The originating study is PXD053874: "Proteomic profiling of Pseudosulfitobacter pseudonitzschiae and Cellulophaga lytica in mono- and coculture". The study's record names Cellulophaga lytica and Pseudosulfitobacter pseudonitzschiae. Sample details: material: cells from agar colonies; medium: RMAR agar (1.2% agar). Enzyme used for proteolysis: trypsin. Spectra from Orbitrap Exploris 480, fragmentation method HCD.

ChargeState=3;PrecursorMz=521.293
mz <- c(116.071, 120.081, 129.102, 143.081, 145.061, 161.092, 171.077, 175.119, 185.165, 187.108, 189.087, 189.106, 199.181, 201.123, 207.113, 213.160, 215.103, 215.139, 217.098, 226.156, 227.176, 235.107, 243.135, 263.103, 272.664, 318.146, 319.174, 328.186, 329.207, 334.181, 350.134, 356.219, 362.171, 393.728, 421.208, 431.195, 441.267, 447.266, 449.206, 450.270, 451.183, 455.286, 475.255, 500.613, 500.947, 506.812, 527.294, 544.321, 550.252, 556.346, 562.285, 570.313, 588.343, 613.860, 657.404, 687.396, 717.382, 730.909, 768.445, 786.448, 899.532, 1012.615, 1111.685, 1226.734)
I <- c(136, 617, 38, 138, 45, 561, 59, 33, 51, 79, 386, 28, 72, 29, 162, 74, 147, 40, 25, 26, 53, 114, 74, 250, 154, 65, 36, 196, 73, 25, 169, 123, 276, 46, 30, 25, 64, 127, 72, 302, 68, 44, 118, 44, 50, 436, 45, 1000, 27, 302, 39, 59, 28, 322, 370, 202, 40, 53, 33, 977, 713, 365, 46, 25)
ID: TSFDVLIEIPKGSR
Confidence: high
Lower-ranked matches: -
Modified residues: none
Matched intensity: 93%
Backbone bonds with an ion: 12 of 13
Organism: Cellulophaga lytica
Interpreted peaks:
544.321 → y5
786.448 → y7
899.532 → y8
120.081 → Imm-F
161.092 → a2
506.812 → y9^2
189.087 → b2
657.404 → y6
1012.615 → y9
613.860 → y11^2
450.270 → y8^2
556.346 → y10^2
362.171 → int(FDV)
263.103 → int(FD)
687.396 → y12^2
328.186 → int(DVL)
350.134 → int(SFD)
207.113 → int(SF-CO)
272.664 → y5^2
215.103 → int(DV)
447.266 → y4
356.219 → int(LIE)
475.255 → int(FDVL)
235.107 → int(SF)
187.108 → int(DV-CO)
243.135 → int(IE)
213.160 → int(VL)
329.207 → y6^2
199.181 → int(LI-CO)
449.206 → int(SFDV)
451.183 → b4
318.146 → b3-H2O
441.267 → y8-H2O^2
171.077 → b2-H2O
227.176 → int(LI)
730.909 → y13^2
185.165 → int(VL-CO)
1111.685 → y10
393.728 → y7^2
527.294 → y5-NH3
145.061 → int(GS)
455.286 → int(VLIE)
215.139 → int(IE-CO)
319.174 → y3
768.445 → y7-H2O
175.119 → y1
550.252 → b5
226.156 → int(PK)
217.098 → int(SF-H2O)